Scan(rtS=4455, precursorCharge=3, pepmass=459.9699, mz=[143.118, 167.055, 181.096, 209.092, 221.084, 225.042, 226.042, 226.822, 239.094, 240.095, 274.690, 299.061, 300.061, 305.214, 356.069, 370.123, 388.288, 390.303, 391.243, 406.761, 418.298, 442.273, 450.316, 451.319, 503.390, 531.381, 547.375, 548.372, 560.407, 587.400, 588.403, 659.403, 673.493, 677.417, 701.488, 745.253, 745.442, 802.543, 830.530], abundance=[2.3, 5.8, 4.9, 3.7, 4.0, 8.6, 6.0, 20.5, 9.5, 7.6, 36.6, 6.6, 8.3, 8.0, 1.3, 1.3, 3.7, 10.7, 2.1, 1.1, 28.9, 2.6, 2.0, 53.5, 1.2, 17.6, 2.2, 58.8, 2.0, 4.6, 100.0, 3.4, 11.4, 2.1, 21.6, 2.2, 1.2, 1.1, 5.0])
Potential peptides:
* (tmtpro)-LLGIEPK(tmtpro), probability 0.98
Mods: a TMTpro tag on the N-terminus and a TMTpro tag on K7
Formula: C52[13C]14H114N10[15N]4O16
Monoisotopic mass: 1376.8888 Da
Precursor error: -0.7 ppm
Share of listed intensity explained: 76%
Cleavages seen: 6 of 6
Precursor neutral mass: 1376.888 Da
Residues whose order the peaks leave open: none
Assigned peaks:
- y1, 451.319
- y2, 548.372
- y2²⁺, 274.690
- y3, 677.417
- b1, 418.298
- b2, 531.381
- b3, 588.403
- b4, 701.488
- b5, 830.530
- y3-H2O, 659.403
- a1, 390.303
- a2, 503.390
- a3, 560.407
- a4, 673.493
- intact tag, 305.214

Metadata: Digested with trypsin. Measured on Orbitrap Fusion Lumos.